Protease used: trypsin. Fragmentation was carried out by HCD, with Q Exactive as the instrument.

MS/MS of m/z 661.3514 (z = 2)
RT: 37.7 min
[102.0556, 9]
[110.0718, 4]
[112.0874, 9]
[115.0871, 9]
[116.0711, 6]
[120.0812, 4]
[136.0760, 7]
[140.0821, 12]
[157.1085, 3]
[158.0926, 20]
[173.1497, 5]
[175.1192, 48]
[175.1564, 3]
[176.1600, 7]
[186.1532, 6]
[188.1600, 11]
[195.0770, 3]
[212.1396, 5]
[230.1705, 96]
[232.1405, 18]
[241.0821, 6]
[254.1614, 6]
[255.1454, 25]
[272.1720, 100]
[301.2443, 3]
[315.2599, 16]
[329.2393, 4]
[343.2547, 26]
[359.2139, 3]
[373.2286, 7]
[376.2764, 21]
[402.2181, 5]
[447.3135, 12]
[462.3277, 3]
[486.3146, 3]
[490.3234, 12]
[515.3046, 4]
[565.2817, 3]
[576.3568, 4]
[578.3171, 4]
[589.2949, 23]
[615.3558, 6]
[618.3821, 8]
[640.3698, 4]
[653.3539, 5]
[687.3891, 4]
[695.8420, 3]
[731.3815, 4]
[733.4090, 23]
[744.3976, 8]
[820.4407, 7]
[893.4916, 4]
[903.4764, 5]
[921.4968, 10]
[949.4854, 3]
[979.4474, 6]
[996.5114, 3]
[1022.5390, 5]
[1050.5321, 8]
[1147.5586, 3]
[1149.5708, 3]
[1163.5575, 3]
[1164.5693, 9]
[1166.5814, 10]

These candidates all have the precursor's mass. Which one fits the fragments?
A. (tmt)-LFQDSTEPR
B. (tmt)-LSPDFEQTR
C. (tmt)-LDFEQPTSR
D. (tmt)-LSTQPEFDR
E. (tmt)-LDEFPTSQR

Answer: A, (tmt)-LFQDSTEPR. Looking at matched b and y ions, we get 11 for A, 3 for B, 3 for C, 3 for D and 3 for E.

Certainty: very strong, 99%
Matched peaks: y1 (175.1192); y2 (272.1720); y5 (589.2949); y8 (979.4474); b1 (343.2547); b2 (490.3234); b3 (618.3821); b4 (733.4090); b5 (820.4407); b6 (921.4968); b7 (1050.5321); y1-H2O (157.1085); y1-NH3 (158.0926); y2-H2O (254.1614); y2-NH3 (255.1454); b6-H2O (903.4764); a1 (315.2599); a2 (462.3277); a6 (893.4916); a7 (1022.5390); imm. E (102.0556); imm. R-NH3 (112.0874); imm. F (120.0812); tag ion (230.1705)